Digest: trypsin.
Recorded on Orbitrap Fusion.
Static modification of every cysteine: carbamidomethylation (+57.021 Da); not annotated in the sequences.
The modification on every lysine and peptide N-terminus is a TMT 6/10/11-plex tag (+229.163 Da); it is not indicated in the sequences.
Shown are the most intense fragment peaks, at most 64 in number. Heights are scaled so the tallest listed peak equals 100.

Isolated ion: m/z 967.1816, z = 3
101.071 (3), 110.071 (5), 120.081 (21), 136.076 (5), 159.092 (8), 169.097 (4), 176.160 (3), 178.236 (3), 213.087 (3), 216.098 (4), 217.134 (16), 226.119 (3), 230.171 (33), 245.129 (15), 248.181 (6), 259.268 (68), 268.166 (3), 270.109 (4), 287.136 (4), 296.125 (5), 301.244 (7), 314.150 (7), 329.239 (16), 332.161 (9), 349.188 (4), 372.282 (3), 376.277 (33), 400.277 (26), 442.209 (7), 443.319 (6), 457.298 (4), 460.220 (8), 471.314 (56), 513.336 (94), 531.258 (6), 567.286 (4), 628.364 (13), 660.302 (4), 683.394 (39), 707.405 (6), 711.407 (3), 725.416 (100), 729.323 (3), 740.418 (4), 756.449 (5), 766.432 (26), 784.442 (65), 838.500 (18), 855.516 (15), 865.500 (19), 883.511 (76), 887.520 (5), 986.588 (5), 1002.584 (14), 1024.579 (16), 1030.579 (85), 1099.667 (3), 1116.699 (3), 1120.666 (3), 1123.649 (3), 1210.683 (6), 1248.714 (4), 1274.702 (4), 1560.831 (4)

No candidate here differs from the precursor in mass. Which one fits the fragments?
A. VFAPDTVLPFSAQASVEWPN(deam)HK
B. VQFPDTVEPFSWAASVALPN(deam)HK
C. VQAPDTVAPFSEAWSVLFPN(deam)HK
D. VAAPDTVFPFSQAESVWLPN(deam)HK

VAAPDTVFPFSQAESVWLPN(deam)HK, listed as D.

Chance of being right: 99%
Labelled peaks: 376.277: y1, 513.336: y2, 628.364: y3, 725.416: y4, 838.500: y5, 1024.579: y6, 1123.649: y7, 1210.683: y8, 329.239: b1, 400.277: b2, 471.314: b3, 683.394: b5, 784.442: b6, 883.511: b7, 1030.579: b8, 1274.702: b10, 1560.831: b13, 707.405: y4-H2O, 766.432: b6-H2O, 865.500: b7-H2O, 301.244: a1, 372.282: a2, 443.319: a3, 756.449: a6, 855.516: a7, 1002.584: a8, 169.097: AP internal, 213.087: PD internal, 216.098: SQ internal, 217.134: FP-CO internal, 245.129: FP internal, 287.136: SQA internal, 314.150: PFS-H2O internal, 332.161: PFS internal, 460.220: PFSQ internal, 531.258: PFSQA internal, 660.302: PFSQAE internal, 101.071: imm(Q), 110.071: imm(H), 120.081: imm(F), 159.092: imm(W), 230.171: intact tag